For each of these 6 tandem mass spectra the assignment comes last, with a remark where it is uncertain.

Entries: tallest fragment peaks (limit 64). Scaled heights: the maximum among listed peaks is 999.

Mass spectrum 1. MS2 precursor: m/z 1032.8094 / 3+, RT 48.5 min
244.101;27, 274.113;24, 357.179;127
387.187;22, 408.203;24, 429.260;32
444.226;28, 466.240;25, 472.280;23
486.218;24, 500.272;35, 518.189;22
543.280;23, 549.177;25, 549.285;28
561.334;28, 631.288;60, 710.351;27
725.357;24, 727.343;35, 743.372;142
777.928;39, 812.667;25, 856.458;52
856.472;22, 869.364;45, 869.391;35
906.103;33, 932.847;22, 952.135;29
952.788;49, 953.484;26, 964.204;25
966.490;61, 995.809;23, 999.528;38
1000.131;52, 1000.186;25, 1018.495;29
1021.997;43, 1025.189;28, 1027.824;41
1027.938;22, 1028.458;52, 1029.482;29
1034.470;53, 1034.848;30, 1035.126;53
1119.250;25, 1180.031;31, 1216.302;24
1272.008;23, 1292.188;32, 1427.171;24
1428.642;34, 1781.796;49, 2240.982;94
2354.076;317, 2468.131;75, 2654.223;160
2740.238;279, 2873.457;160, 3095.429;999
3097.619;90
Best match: DQISDAILDAC[Carbamidomethyl]LEQDPESKVAC[Carbamidomethyl]ETC[Carbamidomethyl]TK, 90%
PTMs: carbamidomethylation on C11, carbamidomethylation on C22 and carbamidomethylation on C25 | Theoretical neutral mass: 3095.3733 Da | Bond coverage: 7 of 26 | Peptide ends: one end was not made by the enzyme | Residues whose order the peaks leave open: D1-Q2, S4-I7, D9-L12, E13-V20, A21-T24, C25-K27
Assigned peaks: b_2 at 244.101 | b_3 at 357.179 | y_3 at 408.203 | b_7-H2O at 725.357 | b_7 at 743.372 | b_8 at 856.458 | y_7 at 869.364 | b_9-H2O at 953.484 | y_25++ at 1427.171 | y_15 at 1781.796 | y_19 at 2240.982 | y_20 at 2354.076 | y_24 at 2740.238

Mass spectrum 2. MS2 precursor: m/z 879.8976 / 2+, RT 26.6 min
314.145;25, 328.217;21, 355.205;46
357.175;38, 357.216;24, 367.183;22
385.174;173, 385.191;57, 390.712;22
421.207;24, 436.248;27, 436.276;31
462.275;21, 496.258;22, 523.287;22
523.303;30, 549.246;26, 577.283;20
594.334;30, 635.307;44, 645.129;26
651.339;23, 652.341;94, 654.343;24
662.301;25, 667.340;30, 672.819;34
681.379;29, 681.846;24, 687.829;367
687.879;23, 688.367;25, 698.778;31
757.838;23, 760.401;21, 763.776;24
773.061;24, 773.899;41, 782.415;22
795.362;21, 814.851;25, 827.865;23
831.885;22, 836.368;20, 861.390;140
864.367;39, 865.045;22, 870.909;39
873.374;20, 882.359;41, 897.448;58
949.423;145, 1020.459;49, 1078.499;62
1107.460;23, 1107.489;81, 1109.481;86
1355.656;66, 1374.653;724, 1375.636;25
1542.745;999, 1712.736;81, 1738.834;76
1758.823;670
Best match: SEPAPGISASPSEENMR, 85%; or anything else, 15%
PTMs: none | Theoretical neutral mass: 1757.7890 Da | Bond coverage: 7 of 16 | From protein: Ubiquitin-conjugating enzyme E2 36 (UBC36, Q9FZ48) | Peptide ends: one end was not made by the enzyme | Residues whose order the peaks leave open: S1-E2, P3-A4, P5-I7, P11-E13, E14-R17
Assigned peaks: PGIS internal at 355.205 | b_4 at 385.174 | y_4 at 549.246 | b_7 at 652.341 | y_13++ at 687.829 | prec-H2O++ at 870.909 | b_10 at 897.448 | y_8 at 949.423 | y_9 at 1020.459 | y_10 at 1107.489 | y_13 at 1374.653 | y_15 at 1542.745 | prec at 1758.823

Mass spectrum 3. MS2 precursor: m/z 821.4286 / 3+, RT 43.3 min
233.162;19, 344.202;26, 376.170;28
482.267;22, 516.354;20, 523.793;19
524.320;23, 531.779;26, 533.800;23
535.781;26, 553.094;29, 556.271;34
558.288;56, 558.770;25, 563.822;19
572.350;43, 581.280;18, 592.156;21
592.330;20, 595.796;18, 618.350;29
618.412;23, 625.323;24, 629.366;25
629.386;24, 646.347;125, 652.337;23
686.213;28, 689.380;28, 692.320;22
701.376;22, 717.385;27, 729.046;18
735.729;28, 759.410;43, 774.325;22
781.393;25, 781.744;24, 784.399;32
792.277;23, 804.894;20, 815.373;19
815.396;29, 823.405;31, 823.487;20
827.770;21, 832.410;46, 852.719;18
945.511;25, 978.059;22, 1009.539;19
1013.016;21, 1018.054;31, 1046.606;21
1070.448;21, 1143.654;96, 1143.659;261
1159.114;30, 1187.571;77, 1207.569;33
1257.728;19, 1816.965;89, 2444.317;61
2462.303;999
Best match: LFTFHADIC[Carbamidomethyl]TLPDTEK[Carbamidomethyl]QIKK, 20%; or LFTFHADIC[Carbamidomethyl]TLPDTE[Carbamidomethyl]KQIKK, 10%; or LFTFHADIC[Carbamidomethyl]TLPD[Carbamidomethyl]TEKQIKK, 5%; or anything else, 65%
Assigned peaks (best match): a_2 at 233.162 | b_3-H2O at 344.202 | y_4 at 516.354 | y_8++ at 523.793 | y_9-NH3++ at 563.822 | a_5 at 618.350 | b_5 at 646.347 | a_6 at 689.380 | b_6 at 717.385 | y_12++ at 759.410 | b_7 at 832.410 | b_8 at 945.511 | y_8 at 1046.606 | y_9 at 1143.654 | y_15 at 1816.965 | prec at 2462.303

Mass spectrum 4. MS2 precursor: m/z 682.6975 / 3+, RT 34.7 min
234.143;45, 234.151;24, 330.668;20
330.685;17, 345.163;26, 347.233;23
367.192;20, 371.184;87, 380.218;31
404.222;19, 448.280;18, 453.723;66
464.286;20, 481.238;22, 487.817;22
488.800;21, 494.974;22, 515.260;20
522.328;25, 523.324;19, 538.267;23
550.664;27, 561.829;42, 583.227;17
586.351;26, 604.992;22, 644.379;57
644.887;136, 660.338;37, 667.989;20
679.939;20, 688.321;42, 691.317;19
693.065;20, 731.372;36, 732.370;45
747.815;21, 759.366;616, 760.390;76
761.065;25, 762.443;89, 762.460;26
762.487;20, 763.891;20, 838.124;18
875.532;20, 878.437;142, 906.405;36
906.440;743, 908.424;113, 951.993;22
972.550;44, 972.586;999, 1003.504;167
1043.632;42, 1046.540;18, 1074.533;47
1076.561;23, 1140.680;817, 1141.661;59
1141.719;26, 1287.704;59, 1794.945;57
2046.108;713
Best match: C[Carbamidomethyl]RVNSAAFPAPIEK[Carbamidomethyl]TISK, 50%; or C[Carbamidomethyl]RVNSAAFPAPIE[Carbamidomethyl]KTISK, 20%; or anything else, 30%
Assigned peaks (best match): y_2 at 234.143 | y_3 at 347.233 | b_7-H2O++ at 371.184 | y_4 at 448.280 | b_8++ at 453.723 | y_10-H2O++ at 561.829 | y_11++ at 644.379 | a_6 at 660.338 | b_6 at 688.321 | a_7 at 731.372 | b_7 at 759.366 | y_6 at 762.443 | y_7 at 875.532 | a_8 at 878.437 | b_8 at 906.440 | y_8 at 972.586 | b_9 at 1003.504 | y_9 at 1043.632 | a_10 at 1046.540 | b_10 at 1074.533 | y_10 at 1140.680 | b_16-H2O at 1794.945 | prec at 2046.108

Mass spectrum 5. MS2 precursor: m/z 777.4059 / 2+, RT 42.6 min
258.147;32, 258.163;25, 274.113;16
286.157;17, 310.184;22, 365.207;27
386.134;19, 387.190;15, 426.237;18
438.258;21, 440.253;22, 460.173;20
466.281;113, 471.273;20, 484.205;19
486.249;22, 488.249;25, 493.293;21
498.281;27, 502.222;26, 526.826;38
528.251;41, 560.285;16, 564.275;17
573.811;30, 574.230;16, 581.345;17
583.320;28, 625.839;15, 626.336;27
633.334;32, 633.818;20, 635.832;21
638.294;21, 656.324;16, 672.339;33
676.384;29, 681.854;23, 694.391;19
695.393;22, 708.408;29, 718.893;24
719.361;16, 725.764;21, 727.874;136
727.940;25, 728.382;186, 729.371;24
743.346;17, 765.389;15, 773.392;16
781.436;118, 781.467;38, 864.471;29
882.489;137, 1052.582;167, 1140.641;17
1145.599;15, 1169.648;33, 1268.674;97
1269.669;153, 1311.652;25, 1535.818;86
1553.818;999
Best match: VWTDGLTSLDRYK, 99%
PTMs: none | Theoretical neutral mass: 1552.7886 Da | Bond coverage: 9 of 12 | Peptide ends: one end was not made by the enzyme | Residues whose order the peaks leave open: T3-D4, L9-D10, Y12-K13
Assigned peaks: a_2 at 258.163 | b_2 at 286.157 | y_2 at 310.184 | y_3 at 466.281 | y_8++ at 498.281 | y_4-NH3 at 564.275 | b_6 at 672.339 | y_5-H2O at 676.384 | y_5 at 694.391 | y_12-NH3++ at 719.361 | y_12++ at 727.874 | y_12++ M+1 at 728.382 | b_7 at 773.392 | y_6 at 781.436 | y_7-H2O at 864.471 | y_9 at 1052.582 | y_11 at 1268.674

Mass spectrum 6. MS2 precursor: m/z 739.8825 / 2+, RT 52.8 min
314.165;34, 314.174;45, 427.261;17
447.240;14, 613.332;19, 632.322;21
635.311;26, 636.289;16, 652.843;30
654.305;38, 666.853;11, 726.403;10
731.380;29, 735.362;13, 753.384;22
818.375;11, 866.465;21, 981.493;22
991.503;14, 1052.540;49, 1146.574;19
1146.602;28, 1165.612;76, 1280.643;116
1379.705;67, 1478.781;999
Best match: VVDLADIVANNWK, carrying a sodium ion in place of a proton (+21.982 Da) at an undetermined site, 90%
Assigned peaks: b_3 at 314.174 | b_4 at 427.261 | y_3 at 447.240 | y_5 at 632.322 | b_6 at 635.311 | y_6 at 731.380 | y_8 at 981.493 | y_9 at 1052.540 | b_11 at 1146.574 | y_10 at 1165.612 | y_11 at 1280.643 | y_12 at 1379.705 | prec at 1478.781

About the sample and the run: Species: Arabidopsis thaliana. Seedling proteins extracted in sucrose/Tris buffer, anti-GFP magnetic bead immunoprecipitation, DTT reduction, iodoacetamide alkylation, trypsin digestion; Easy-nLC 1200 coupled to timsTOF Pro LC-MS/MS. Conditions of this sample: material: seedlings; time: 10 days; extract: anti-GFP immunoprecipitation. Digestion: trypsin. Instrument used: timsTOF Pro. Fragmentation used: CID.